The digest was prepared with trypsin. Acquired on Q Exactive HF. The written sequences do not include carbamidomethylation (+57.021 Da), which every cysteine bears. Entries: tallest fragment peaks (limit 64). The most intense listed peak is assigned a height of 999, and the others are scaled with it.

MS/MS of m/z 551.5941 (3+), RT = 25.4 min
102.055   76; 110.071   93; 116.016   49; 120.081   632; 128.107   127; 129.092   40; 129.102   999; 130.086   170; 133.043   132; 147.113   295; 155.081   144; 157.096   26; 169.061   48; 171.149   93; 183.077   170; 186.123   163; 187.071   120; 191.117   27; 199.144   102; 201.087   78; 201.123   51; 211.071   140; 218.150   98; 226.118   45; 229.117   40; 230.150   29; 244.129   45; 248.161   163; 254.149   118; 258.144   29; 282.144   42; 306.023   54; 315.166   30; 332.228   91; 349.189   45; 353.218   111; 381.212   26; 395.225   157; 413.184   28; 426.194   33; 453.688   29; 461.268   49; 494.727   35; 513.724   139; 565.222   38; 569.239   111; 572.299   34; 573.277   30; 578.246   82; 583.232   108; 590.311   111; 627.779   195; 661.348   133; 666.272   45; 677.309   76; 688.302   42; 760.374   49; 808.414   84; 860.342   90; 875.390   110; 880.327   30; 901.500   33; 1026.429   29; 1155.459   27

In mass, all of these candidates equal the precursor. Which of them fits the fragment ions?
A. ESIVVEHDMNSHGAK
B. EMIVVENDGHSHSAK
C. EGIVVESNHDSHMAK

Answer: C

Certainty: 0.99
Labelled peaks:
- a1, 102.06
- imm(H), 110.07
- y1-H2O, 129.10
- y1-NH3, 130.09
- y1, 147.11
- b2-H2O, 169.06
- b2, 187.07
- y2-NH3, 201.12
- y2, 218.15
- b3-H2O, 282.14
- y3, 349.19
- b4-H2O, 381.21
- y7 2+, 413.18
- y9 2+, 513.72
- y10-H2O 2+, 569.24
- y5, 573.28
- y10 2+, 578.25
- y11 2+, 627.78
- y12 2+, 677.31
- y6, 688.30
- y9, 1026.43